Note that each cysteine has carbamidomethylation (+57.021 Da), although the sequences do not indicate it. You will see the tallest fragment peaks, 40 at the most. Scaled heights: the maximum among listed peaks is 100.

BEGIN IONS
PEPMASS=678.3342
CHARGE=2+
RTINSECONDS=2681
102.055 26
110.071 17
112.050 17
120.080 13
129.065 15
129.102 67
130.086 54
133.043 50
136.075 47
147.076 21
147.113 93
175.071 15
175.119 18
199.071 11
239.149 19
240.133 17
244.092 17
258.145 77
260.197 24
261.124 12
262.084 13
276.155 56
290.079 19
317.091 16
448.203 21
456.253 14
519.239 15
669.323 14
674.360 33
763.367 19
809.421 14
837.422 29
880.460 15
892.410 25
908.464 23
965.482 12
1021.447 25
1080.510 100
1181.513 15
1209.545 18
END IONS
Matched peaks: {"y(1) +K": 147.113, "y(2) +E": 276.155, "y(4) +GD": 448.203, "y(5) +A": 519.239, "b(4)": 456.253, "b(6) +AF": 674.360, "b(7) +Y": 837.422, "b(8) +A": 908.464, "b(9) +G": 965.482, "b(10) +D": 1080.510, "b(11) +E": 1209.545, "y(1)-H2O": 129.102, "y(1)-NH3": 130.086, "y(2)-H2O": 258.145, "b(2)-NH3": 239.149, "a(8)": 880.460, "parent-H2O 2+": 669.323, "AG internal": 129.065, "AGD internal": 244.092, "imm E": 102.055, "imm F": 120.080, "imm Y": 136.075}
Best candidate: VRAEAFYAGDEK 99%
Modifications: none; Formula: C60H90N16O20; Theoretical neutral mass: 1354.6517 Da; Mass error: +1.6 ppm; Matched intensity: 69%; Backbone bonds with an ion: 7 of 11; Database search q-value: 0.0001; Source protein: 2-oxoglutarate dehydrogenase, mitochondrial (ogdh-1, O61199); Location: 392-403; Measured neutral mass: 1354.654 Da; Residues whose order the peaks leave open: V1-E4, A5-F6

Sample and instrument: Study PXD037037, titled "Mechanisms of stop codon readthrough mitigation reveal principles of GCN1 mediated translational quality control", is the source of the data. Organisms in this study: Caenorhabditis elegans and Homo sapiens. Proteins were proteolysed with trypsin. Acquisition details: instrument Q Exactive HF, fragmentation HCD.